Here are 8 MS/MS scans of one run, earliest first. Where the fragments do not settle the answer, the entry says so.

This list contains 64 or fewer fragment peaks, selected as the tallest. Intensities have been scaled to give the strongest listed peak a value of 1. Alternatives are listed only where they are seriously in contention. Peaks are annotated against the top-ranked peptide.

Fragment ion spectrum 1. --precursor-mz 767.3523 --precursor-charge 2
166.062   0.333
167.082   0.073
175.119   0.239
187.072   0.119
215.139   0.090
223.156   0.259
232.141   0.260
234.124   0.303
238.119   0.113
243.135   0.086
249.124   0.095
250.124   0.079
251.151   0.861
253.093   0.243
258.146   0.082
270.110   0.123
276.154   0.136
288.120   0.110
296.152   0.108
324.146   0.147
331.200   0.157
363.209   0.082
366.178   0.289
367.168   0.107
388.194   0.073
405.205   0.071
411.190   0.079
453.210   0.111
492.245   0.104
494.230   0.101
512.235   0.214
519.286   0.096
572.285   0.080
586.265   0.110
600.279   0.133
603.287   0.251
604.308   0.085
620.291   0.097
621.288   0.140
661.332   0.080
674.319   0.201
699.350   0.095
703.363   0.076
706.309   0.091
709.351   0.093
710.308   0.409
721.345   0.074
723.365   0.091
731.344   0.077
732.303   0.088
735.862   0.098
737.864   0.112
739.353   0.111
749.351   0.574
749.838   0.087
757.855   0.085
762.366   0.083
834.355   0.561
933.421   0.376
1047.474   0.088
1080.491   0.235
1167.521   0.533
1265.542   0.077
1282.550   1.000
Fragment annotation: y1+ 175.119; y2+ 232.141; y6+ 603.287; y7+ 674.319; y8+ 834.355; y9+ 933.421; y10+ 1080.491; y11+ 1167.521; y12+ 1282.550; y13++ 710.308; b2+ 251.151; b3+ 366.178; b4+ 453.210; b5+ 600.279; b6+ 699.350; y6-NH3+ 586.265; a2+ 223.156; a5+ 572.285; internal-EG 187.072; internal-HD 253.093
Peptide call: LHDSFVC[Carbamidomethyl]AGGQEGR selected as M+1, probability 99%
Backbone bonds with an ion: 10 of 13
Protein: Phenoloxidase-activating factor 2 (733001, Q1HPQ5)
Precursor neutral mass: 1532.690 Da (M+1 peak)

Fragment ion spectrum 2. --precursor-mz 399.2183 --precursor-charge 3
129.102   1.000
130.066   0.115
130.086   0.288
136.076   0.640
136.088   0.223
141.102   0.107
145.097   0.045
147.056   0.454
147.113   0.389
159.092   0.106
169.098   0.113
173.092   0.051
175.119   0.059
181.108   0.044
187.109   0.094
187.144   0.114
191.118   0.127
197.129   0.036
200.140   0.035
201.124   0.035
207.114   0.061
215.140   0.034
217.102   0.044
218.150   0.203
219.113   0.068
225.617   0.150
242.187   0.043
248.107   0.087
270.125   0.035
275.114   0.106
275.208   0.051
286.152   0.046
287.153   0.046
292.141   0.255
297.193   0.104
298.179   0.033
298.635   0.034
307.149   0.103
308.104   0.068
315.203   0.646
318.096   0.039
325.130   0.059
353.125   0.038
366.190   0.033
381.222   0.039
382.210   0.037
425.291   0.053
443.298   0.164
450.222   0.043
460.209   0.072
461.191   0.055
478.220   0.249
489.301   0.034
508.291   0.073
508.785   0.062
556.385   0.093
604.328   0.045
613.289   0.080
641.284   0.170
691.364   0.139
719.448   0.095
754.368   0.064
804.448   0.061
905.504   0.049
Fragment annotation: y1+ 147.113; y2+ 275.208; y4+ 489.301; y5+ 604.328; y6+ 691.364; y7+ 804.448; y8+ 905.504; b2+ 219.113; y1-H2O+ 129.102; y1-NH3+ 130.086; a2+ 191.118
Peptide call: FAATLSDDVKK selected as M+1, probability 99%
Backbone bonds with an ion: 8 of 10
Protein: Mesencephalic astrocyte-derived neurotrophic factor homolog (101744776, A0A8R2AEP1)
Precursor neutral mass: 1194.633 Da (M+1 peak)

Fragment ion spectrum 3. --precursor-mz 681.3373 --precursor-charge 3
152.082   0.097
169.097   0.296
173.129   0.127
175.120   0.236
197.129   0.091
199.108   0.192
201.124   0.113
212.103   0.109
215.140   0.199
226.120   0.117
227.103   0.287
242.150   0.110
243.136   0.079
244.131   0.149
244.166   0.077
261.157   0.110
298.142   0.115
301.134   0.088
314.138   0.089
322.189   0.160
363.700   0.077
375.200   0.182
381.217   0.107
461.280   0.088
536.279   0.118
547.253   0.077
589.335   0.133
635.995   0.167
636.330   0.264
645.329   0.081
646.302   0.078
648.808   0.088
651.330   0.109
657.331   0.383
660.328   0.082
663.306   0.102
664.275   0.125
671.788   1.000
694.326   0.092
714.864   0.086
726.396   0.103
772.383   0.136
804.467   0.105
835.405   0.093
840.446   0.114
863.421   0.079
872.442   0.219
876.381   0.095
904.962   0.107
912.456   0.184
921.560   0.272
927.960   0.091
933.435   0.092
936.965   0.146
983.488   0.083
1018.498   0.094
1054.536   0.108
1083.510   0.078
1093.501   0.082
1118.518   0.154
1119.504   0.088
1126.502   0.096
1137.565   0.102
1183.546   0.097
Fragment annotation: y2+ 261.157; y3+ 375.200; y5+ 589.335; y6+ 726.396; y6++ 363.700; y8+ 912.456; y9+ 983.488; y10+ 1054.536; y13++ 714.864; y14++ 772.383; y16++ 872.442; y17++ 936.965; y18+++ 657.331; b2+ 169.097; b3+ 298.142; b8+ 840.446; y2-NH3+ 244.131; y11-CH4SO+ 1137.565; y11-H2O+ 1183.546; y17-CH4SO++ 904.962; y17-H2O++ 927.960; internal-PES 314.138
Peptide call: APESIDKVM[Oxidation]AAGEHTINNK selected as M+1, probability 99%
Backbone bonds with an ion: 13 of 18
Precursor neutral mass: 2040.990 Da (M+1 peak)

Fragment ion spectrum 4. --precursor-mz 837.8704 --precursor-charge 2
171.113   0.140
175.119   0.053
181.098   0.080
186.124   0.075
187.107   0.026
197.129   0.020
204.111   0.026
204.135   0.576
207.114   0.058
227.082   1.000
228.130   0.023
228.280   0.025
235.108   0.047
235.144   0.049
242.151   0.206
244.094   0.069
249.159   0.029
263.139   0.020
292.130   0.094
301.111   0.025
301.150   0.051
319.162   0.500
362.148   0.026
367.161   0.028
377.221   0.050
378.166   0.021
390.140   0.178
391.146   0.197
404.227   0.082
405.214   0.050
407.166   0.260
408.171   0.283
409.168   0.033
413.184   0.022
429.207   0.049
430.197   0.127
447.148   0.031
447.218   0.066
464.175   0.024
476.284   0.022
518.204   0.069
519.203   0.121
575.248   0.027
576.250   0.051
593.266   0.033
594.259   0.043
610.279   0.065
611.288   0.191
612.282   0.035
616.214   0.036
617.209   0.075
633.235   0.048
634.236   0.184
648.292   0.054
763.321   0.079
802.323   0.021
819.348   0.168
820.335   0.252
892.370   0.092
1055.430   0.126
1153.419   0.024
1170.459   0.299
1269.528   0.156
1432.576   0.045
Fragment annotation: y1+ 175.119; y4+ 404.227; y6+ 648.292; y7+ 763.321; y8+ 892.370; y9+ 1055.430; y10+ 1170.459; y11+ 1269.528; y12+ 1432.576; b2+ 171.113; b3+ 242.151; b4+ 405.214; y10-NH3+ 1153.419; a4+ 377.221; internal-YVD 378.166
Peptide call: GLAYVDYEDEDSAAR selected as M+1, probability 99%
Backbone bonds with an ion: 10 of 14
Protein: RRM domain-containing protein (A0A8R2ANX3)
Precursor neutral mass: 1673.726 Da (M+1 peak)

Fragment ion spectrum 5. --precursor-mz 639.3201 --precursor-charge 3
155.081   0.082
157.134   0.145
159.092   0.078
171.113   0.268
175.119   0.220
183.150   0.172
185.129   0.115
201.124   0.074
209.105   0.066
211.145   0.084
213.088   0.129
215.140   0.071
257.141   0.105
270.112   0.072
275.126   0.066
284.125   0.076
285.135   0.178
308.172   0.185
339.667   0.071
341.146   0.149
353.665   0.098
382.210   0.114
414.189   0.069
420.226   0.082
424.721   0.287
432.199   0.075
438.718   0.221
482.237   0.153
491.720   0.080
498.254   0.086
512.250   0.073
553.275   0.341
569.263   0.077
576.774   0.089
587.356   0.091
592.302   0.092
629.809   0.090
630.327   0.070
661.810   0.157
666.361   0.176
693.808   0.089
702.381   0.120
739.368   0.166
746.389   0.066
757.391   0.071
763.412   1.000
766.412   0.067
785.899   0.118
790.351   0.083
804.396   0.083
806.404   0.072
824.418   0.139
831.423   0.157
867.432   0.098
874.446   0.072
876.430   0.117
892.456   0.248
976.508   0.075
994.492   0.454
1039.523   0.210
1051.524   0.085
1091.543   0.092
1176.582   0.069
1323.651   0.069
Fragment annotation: y1+ 175.119; y4+ 482.237; y5+ 553.275; y6+ 666.361; y7+ 763.412; y7++ 382.210; y8+ 892.456; y9+ 1039.523; y10+ 1176.582; y11+ 1323.651; y13++ 804.396; b2+ 171.113; b3+ 308.172; b5+ 592.302; b6+ 739.368; b7+ 876.430; b7++ 438.718; b8++ 512.250; b9++ 576.774; y7-NH3+ 746.389; y8-H2O+ 874.446; internal-LA-CO 157.134; internal-PL-CO 183.150; internal-LA 185.129; internal-AH 209.105; internal-PL 211.145; internal-HF-CO 257.141; internal-HH 275.126; internal-HF 285.135; internal-HHFF 569.263
Peptide call: VAHHFFHFEPLAGSYR selected as M+1, probability 99%
Backbone bonds with an ion: 11 of 15
Precursor neutral mass: 1914.938 Da (M+1 peak)

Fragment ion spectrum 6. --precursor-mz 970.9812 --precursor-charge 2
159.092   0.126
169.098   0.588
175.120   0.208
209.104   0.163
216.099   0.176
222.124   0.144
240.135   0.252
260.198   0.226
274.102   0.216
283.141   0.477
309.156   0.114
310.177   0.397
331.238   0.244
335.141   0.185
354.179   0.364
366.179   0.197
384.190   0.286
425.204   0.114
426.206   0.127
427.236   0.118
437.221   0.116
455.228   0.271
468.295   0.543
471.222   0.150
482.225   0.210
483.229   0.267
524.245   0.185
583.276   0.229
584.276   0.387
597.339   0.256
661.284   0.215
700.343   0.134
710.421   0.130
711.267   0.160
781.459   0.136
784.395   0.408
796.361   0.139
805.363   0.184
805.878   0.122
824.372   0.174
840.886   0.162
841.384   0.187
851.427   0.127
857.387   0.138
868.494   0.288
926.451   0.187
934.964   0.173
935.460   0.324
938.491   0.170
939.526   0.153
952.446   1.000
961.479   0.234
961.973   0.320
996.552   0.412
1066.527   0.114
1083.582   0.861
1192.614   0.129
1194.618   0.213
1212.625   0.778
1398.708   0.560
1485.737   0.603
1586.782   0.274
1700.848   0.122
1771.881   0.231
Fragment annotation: y2+ 260.198; y3+ 331.238; y4+ 468.295; y5+ 597.339; y6+ 710.421; y7+ 781.459; y8+ 868.494; y9+ 939.526; y10+ 996.552; y11+ 1083.582; y12+ 1212.625; y13+ 1398.708; y14+ 1485.737; y15+ 1586.782; y16+ 1700.848; y17+ 1771.881; y18++ 934.964; b2+ 169.098; b3+ 240.135; b4+ 354.179; b5+ 455.228; b8+ 857.387; b16++ 805.363; b17++ 840.886; y12-H2O+ 1194.618; y18-NH3++ 926.451; b3-H2O+ 222.124; b5-H2O+ 437.221; b6-H2O+ 524.245; b16-H2O++ 796.361; p-H2O++ 961.479; p-NH3++ 961.973; internal-HA 209.104; internal-NT 216.099; internal-ESG 274.102; internal-PAN 283.141; internal-PANT 384.190; internal-PANTS 471.222; immonium W 159.092; b17++ 13C 841.384; y18++ 13C 935.460
Peptide call: APANTSWESGASALEHALK selected as M+1, probability 99%
Backbone bonds with an ion: 17 of 18
Precursor neutral mass: 1939.948 Da (M+1 peak)

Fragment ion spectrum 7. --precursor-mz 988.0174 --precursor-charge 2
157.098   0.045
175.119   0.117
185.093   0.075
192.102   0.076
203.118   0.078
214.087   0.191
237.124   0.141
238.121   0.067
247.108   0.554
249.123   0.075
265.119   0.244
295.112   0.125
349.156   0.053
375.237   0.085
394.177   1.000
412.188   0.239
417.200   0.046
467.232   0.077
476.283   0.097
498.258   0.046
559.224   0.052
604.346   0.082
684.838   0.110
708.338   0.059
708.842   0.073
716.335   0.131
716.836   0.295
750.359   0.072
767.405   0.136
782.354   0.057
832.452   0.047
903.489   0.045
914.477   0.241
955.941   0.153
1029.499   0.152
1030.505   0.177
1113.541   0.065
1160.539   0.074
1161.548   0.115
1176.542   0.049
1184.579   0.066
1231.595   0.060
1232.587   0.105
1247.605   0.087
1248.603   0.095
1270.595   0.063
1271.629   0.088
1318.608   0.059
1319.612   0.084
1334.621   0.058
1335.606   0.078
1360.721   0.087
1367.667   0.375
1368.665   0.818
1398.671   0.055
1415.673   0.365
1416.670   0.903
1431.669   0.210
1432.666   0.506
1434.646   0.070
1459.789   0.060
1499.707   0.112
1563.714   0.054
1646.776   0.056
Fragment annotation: y1+ 175.119; y8+ 832.452; y9+ 903.489; y12+ 1247.605; y13+ 1360.721; y14+ 1459.789; b4+ 417.200; b5-H2O+ 498.258; y12+ 13C 1248.603
Peptide call: SLTDVVLDQTAN[Deamidated]GVSLVSR, probability 50%
Precursor neutral mass: 1974.020 Da

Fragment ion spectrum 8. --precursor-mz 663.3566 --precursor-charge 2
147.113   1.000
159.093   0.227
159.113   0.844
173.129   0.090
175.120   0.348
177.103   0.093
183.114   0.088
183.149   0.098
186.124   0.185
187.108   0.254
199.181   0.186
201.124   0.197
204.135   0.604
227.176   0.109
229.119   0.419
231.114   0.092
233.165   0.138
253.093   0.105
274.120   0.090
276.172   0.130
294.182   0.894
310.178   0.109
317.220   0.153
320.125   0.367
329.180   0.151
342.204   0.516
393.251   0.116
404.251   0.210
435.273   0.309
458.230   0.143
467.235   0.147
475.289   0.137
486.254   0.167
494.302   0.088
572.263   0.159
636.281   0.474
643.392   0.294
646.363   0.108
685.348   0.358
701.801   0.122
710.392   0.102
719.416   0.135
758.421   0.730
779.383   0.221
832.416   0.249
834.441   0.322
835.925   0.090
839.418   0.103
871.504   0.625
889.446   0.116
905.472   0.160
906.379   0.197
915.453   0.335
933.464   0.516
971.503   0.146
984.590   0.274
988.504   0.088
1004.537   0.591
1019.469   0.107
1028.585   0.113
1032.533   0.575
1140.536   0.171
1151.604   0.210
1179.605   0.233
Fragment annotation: y1+ 147.113; y2+ 294.182; y3+ 393.251; y4+ 494.302; b4+ 572.263; b5+ 685.348; b6+ 832.416; b7+ 933.464; b7++ 467.235; b8+ 1032.533; b9+ 1179.605; y2-H2O+ 276.172; b7-H2O+ 915.453; b7-H2O++ 458.230; a7+ 905.472; a8+ 1004.537; a9+ 1151.604
Peptide call: [Acetyl]-RVC[Carbamidomethyl]NIFTVFK, probability 55%
Precursor neutral mass: 1324.699 Da

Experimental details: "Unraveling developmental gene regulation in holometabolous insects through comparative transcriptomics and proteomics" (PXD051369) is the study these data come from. Material from Bombyx mori was analysed. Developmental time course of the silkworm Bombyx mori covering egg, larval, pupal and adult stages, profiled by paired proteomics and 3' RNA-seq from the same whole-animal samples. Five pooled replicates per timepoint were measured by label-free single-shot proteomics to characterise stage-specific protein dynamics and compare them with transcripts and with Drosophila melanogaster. The sample: material: whole animal; time: pupa, day 3 post-pupation; stage: pupa. Protein cleavage by trypsin. Instrument and fragmentation method: Orbitrap Exploris 480, HCD.